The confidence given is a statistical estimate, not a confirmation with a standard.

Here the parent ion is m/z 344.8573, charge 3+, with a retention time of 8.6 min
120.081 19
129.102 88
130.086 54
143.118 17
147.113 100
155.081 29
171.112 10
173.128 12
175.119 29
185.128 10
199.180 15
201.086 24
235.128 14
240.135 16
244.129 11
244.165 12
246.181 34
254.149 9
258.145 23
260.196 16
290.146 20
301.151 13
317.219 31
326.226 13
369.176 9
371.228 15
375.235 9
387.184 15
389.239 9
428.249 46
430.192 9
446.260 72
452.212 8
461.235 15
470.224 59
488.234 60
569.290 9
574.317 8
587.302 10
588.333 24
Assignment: KEETVEAVK
Match confidence: near certain
Mods: none
Monoisotopic mass: 1031.5499 Da
Precursor error: +0.2 ppm
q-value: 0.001
Residues whose order the peaks leave open: K1-E2
Fragment assignments: 129.102: y1-H2O, 130.086: y1-NH3, 143.118: int. AV-CO, 147.113: y1, 171.112: int. AV, 201.086: int. EA, 240.135: b2-H2O, 246.181: y2, 258.145: b2, 317.219: y3, 369.176: b3-H2O, 387.184: b3, 428.249: y4-H2O, 446.260: y4, 470.224: b4-H2O, 488.234: b4, 569.290: b5-H2O, 587.302: b5

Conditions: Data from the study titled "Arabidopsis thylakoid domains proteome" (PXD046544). Taxonomy: Arabidopsis thaliana. Sample details: strain: Col-0; genotype: wild type; material: thylakoid grana fraction. Digestion of the proteins employed trypsin. Setup: Q Exactive, HCD.